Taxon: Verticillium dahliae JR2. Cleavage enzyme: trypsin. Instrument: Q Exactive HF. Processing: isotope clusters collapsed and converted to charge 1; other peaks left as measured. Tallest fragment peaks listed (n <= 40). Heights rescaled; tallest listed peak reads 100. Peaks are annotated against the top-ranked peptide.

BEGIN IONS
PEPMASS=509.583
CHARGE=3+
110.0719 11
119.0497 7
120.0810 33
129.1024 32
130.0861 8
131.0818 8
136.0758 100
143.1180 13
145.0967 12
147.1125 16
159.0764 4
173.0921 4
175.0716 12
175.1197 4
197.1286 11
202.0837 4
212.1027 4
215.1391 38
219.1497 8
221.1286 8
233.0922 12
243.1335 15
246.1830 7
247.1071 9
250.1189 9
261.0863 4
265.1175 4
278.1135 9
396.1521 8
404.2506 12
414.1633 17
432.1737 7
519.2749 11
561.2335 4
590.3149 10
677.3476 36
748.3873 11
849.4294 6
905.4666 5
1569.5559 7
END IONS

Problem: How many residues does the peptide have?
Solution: A total of 15 residues.

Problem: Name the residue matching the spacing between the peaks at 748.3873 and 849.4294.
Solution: A residue mass of 101.0477, that of threonine (T), matches the observed gap of 101.0421.

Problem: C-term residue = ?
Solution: It is lysine (K).

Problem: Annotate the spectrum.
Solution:
| m/z | ion |
|---|---|
| 120.08 | imm. F |
| 129.10 | y1-H2O |
| 130.09 | y1-NH3 |
| 147.11 | y1 |
| 175.07 | a2 |
| 246.18 | y2 |
| 404.25 | y4 |
| 414.16 | b4-H2O |
| 432.17 | b4 |
| 519.27 | y5 |
| 561.23 | b5-H2O |
| 590.31 | y6 |
| 677.35 | y7 |
| 748.39 | y8 |
| 849.43 | y9 |

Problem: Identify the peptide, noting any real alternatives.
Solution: DSQTFVTASADGTVK
Estimated probability: 0.99

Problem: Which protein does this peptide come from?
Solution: Anaphase-promoting complex subunit 4 WD40 domain-containing protein (BJF96_g1531, A0AA44WPJ1), residues 251 to 265; number of other genes with the same peptide: 1.